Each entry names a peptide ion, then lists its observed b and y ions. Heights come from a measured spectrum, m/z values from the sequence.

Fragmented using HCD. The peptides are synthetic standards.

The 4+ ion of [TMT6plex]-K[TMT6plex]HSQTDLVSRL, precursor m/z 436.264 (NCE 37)
(132.102 120) "y1";
(242.167 110) "b2^3+";
(271.178 230) "b3^3+";
(288.203 60) "y2";
(294.218 280) "b1^2+";
(313.864 110) "b4^3+";
(362.747 819) "b2^2+";
(375.235 709) "y3";
(385.889 100) "b6^3+";
(406.263 460) "b3^2+";
(470.292 260) "b4^2+";
(474.303 999) "y4";
(520.816 150) "b5^2+";
(578.330 849) "b6^2+";
(587.388 390) "y5";
(702.414 190) "y6";
(803.462 90) "y7"

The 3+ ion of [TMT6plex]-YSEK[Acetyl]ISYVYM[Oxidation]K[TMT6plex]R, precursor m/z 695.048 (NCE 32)
(175.119 809) "y1";
(266.692 300) "y2^2+";
(390.210 450) "b4^2+";
(393.234 789) "b1";
(421.741 110) "y4^2+";
(446.753 320) "b5^2+";
(471.276 140) "y5^2+";
(480.266 270) "b2";
(490.269 420) "b6^2+";
(596.323 170) "y7^2+";
(609.308 599) "b3";
(621.334 130) "b8^2+";
(737.918 200) "y9^2+";
(779.414 999) "b4";
(802.439 140) "y10^2+";
(842.476 200) "y4";
(845.955 619) "y11^2+";
(892.498 549) "b5";
(955.013 450) "b11^2+";
(979.530 579) "b6";
(1142.593 270) "b7";
(1191.639 140) "y7";
(1241.661 350) "b8"

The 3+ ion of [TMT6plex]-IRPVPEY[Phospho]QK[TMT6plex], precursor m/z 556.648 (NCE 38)
(250.181 110) "b2^2+";
(298.708 70) "b3^2+";
(343.254 70) "b1";
(348.242 999) "b4^2+";
(376.276 250) "y1";
(396.768 50) "b5^2+";
(461.290 160) "b6^2+";
(487.233 470) "y5^2+";
(499.355 80) "b2";
(504.334 150) "y2";
(582.804 70) "b7^2+";
(585.294 20) "y7^2+";
(596.408 20) "b3";
(646.834 70) "b8^2+";
(663.344 30) "y8^2+";
(695.477 120) "b4";
(747.364 300) "y3";
(876.407 50) "y4";
(921.572 40) "b6";
(973.459 589) "y5";
(1169.581 20) "y7";
(1292.660 20) "b8"

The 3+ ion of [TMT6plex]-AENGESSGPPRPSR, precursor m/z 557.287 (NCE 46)
(175.119 949) "y1";
(301.207 569) "b1";
(306.682 60) "y5^2+";
(355.209 190) "y6^2+";
(359.204 849) "y3";
(383.720 190) "y7^2+";
(427.236 100) "y8^2+";
(430.250 859) "b2";
(470.752 250) "y9^2+";
(544.293 569) "b3";
(563.784 100) "y11^2+";
(601.314 999) "b4";
(620.805 210) "y12^2+";
(685.326 160) "y13^2+";
(730.357 619) "b5";
(817.389 180) "b6";
(904.421 140) "b7";
(961.442 160) "b8";
(1126.560 80) "y11"

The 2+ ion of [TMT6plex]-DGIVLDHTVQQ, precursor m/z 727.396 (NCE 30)
(147.076 60) "y1";
(275.135 240) "y2";
(345.197 100) "b1";
(374.203 50) "y3";
(490.274 559) "b7^2+";
(515.303 80) "b3";
(526.790 150) "y9^2+";
(540.798 999) "b8^2+";
(590.332 380) "b9^2+";
(612.310 110) "y5";
(614.371 160) "b4";
(654.361 969) "b10^2+";
(842.482 669) "b6";
(979.541 200) "b7";
(1080.589 130) "b8";
(1179.657 120) "b9"

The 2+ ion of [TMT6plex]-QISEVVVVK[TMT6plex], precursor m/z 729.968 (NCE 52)
(358.229 999) "b1";
(376.276 220) "y1";
(471.313 240) "b2";
(475.344 100) "y2";
(558.345 230) "b3";
(574.413 40) "y3";
(673.481 10) "y4";
(687.387 340) "b4";
(786.456 90) "b5";
(885.524 20) "b6"

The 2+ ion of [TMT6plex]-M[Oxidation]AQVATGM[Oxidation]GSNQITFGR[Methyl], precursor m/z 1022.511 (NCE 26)
(189.135 220) "y1";
(246.156 180) "y2";
(377.206 609) "b1";
(393.224 200) "y3";
(448.243 390) "b2";
(494.272 370) "y4";
(576.301 749) "b3";
(675.370 999) "b4";
(746.407 829) "b5";
(847.455 480) "b6";
(936.490 320) "y8";
(993.511 569) "y9";
(1197.568 599) "y11";
(1298.616 559) "y12";
(1369.653 859) "y13";
(1468.721 470) "y14";
(1550.750 180) "b13";
(1667.817 270) "y16"

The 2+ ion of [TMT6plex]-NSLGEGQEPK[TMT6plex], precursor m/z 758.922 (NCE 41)
(344.213 290) "b1";
(376.276 160) "y1";
(431.245 330) "b2";
(473.328 999) "y2";
(544.329 140) "b3";
(601.351 120) "b4";
(602.371 50) "y3";
(730.393 200) "b5";
(915.473 240) "b7";
(973.515 120) "y7";
(1044.516 290) "b8";
(1086.599 40) "y8";
(1173.631 50) "y9"

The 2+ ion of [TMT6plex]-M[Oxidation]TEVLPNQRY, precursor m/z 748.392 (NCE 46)
(182.081 140) "y1";
(338.182 280) "y2";
(339.172 130) "y5^2+";
(377.206 140) "b1";
(445.248 20) "y7^2+";
(466.241 250) "y3";
(478.253 70) "b2";
(580.284 80) "y4";
(607.296 420) "b3";
(677.337 689) "y5";
(706.364 210) "b4";
(790.421 200) "y6";
(819.448 50) "b5";
(889.489 300) "y7";
(1018.532 999) "y8";
(1119.579 220) "y9"

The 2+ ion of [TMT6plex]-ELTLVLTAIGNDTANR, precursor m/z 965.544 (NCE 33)
(175.119 250) "y1";
(289.162 30) "y2";
(359.213 779) "b1";
(360.199 70) "y3";
(461.247 919) "y4";
(472.297 519) "b2";
(573.345 709) "b3";
(576.274 50) "y5";
(686.429 839) "b4";
(690.317 50) "y6";
(747.338 300) "y7";
(785.497 999) "b5";
(860.422 230) "y8";
(898.581 420) "b6";
(931.459 260) "y9";
(999.629 260) "b7";
(1032.507 500) "y10";
(1070.666 120) "b8";
(1145.591 689) "y11";
(1183.750 180) "b9";
(1240.771 40) "b10";
(1244.659 480) "y12";
(1357.743 280) "y13";
(1458.791 310) "y14";
(1469.841 90) "b12";
(1571.875 230) "y15";
(1755.969 20) "b15"

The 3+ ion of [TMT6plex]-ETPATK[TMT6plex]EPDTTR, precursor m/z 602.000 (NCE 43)
(175.119 619) "y1";
(276.167 89) "y2";
(359.213 506) "b1";
(377.214 999) "y3";
(460.260 417) "b2";
(492.241 25) "y4";
(538.301 51) "y7^2+";
(543.832 164) "b6^2+";
(588.825 51) "y8^2+";
(589.294 531) "y5";
(608.353 430) "b7^2+";
(624.343 38) "y9^2+";
(628.350 126) "b4";
(672.870 303) "y10^2+";
(714.393 468) "b9^2+";
(718.337 76) "y6";
(723.393 114) "y11^2+";
(729.398 76) "b5";
(815.440 126) "b11^2+"

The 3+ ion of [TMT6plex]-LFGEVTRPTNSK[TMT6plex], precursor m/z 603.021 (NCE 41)
(343.254 440) "b1";
(376.276 190) "y1";
(388.229 70) "y5^2+";
(463.308 210) "y2";
(466.280 30) "y6^2+";
(490.323 190) "b2";
(516.804 150) "y7^2+";
(547.344 180) "b3";
(566.338 150) "y8^2+";
(577.351 250) "y3";
(630.859 20) "y9^2+";
(659.370 150) "y10^2+";
(672.877 30) "b10^2+";
(676.387 789) "b4";
(678.398 210) "y4";
(716.393 20) "b11^2+";
(732.904 350) "y11^2+";
(775.455 999) "b5";
(876.503 120) "b6";
(1032.604 40) "b7";
(1131.668 10) "y8";
(1317.732 30) "y10";
(1464.801 20) "y11"